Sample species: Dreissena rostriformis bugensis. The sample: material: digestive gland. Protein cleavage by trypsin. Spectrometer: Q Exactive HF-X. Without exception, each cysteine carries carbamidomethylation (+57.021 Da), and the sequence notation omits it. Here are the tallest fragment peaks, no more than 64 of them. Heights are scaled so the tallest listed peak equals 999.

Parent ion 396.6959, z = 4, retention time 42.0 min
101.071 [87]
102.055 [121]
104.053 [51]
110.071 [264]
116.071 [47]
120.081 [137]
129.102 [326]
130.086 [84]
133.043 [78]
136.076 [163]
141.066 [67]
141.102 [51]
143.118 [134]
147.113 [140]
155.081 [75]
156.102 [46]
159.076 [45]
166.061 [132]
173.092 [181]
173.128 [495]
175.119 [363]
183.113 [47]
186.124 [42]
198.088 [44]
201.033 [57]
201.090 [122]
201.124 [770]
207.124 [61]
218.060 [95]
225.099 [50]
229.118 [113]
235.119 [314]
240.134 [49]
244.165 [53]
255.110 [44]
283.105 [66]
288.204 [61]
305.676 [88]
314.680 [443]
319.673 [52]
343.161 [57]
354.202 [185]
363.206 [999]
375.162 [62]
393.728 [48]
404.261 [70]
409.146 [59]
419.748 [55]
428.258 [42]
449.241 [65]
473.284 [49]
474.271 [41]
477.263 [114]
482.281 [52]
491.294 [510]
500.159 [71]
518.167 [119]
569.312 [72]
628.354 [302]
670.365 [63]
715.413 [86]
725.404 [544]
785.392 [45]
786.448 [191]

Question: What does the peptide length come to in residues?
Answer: It contains 15 residues.

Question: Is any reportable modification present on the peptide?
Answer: No, there is none to report.

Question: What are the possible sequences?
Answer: GCADGGIDIPHSTKR
Chance of being right: 99%
Runners-up: none

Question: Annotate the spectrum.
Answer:
mz,ion
363.206,y(6)^2
725.404,y(6)
491.294,y(4)
314.680,y(5)^2
175.119,y(1)
235.119,int. PH
628.354,y(5)
110.071,immonium H
354.202,y(6)-H2O^2
518.167,b(6)
477.263,y(8)^2
218.060,b(2)
305.676,y(5)-H2O^2
133.043,immonium C(cam)
500.159,b(6)-H2O
404.261,y(3)
207.124,int. PH-CO
343.161,int. DGGI
419.748,y(7)^2
225.099,int. HS
473.284,y(4)-H2O
474.271,y(4)-NH3
Looks chimeric with: DISSDTSGHLR [z=3] - b(2) 229.118, y(2) 288.204, y(4) 482.281, y(5) 569.312, y(6) 670.365, y(7) 785.392